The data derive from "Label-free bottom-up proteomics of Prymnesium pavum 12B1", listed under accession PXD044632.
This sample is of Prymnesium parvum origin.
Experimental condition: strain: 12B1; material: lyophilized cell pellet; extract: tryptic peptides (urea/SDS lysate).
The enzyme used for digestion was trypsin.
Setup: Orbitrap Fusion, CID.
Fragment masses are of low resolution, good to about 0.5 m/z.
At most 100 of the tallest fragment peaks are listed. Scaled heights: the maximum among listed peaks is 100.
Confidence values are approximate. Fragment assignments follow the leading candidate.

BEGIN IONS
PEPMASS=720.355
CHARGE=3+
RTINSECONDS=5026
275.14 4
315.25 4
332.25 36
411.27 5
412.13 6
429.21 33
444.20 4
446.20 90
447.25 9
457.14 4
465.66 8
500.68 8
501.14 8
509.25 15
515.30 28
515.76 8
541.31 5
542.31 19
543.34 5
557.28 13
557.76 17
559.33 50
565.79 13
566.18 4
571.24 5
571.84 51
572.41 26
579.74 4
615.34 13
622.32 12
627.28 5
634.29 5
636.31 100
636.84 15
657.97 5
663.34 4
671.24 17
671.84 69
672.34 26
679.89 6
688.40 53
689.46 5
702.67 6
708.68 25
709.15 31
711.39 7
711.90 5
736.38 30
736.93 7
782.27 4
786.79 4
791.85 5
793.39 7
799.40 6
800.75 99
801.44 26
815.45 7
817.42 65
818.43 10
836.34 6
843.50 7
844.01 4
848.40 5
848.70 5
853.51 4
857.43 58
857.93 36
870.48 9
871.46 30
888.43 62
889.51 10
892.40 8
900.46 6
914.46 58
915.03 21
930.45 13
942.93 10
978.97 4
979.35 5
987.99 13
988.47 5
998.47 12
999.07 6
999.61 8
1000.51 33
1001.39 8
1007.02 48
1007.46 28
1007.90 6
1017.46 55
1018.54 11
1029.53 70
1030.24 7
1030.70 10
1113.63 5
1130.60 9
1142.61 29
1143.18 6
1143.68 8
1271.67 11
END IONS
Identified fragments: 275.14 [y2+ +QK]; 332.25 [y3+ +G]; 446.20 [y4+ +N]; 559.33 [y5+ +L]; 688.40 [y6+ +E]; 817.42 [y7+ +E]; 888.43 [y8+ +A]; 1017.46 [y9+ +E]; 509.25 [y9++]; 1130.60 [y10+ +I]; 565.79 [y10++]; 615.34 [y11++ +V]; 987.99 [y18++]; 444.20 [b5+]; 815.45 [b8+ +KGW]; 930.45 [b9+ +D]; 1029.53 [b10+ +V]; 515.30 [b10++]; 1142.61 [b11+ +I]; 571.84 [b11++]; 1271.67 [b12+ +E]; 636.31 [b12++]; 671.84 [b13++ +A]; 736.38 [b14++ +E]; 800.75 [b15++ +E]; 857.43 [b16++ +L]; 914.46 [b17++ +N]; 942.93 [b18++ +G]; 1007.02 [b19++ +Q]; 429.21 [y4-NH3+]; 541.31 [y5-H2O+]; 542.31 [y5-NH3+]; 799.40 [y7-H2O+]; 870.48 [y8-H2O+]; 871.46 [y8-NH3+]; 1000.51 [y9-NH3+]; 557.28 [y10-NH3++ or y10-H2O++]; 998.47 [b19-NH3++ or b19-H2O++]; 447.25 [y4+ isotope]; 543.34 [y5-NH3+ isotope]; 689.46 [y6+ isotope]; 818.43 [y7+ isotope]; 889.51 [y8+ isotope]; 1001.39 [y9-NH3+ isotope]; 1018.54 [y9+ isotope]
Leading candidate: LAGSDKGWDVIEAEELNGQK
Match confidence: 99%
Modifications: none | Elemental formula: C93H147N25O34 | Theoretical neutral mass: 2158.0542 Da | Bond coverage: 14 of 19 | Residues the ladder does not order: L1-A2, G3-D5, K6-W8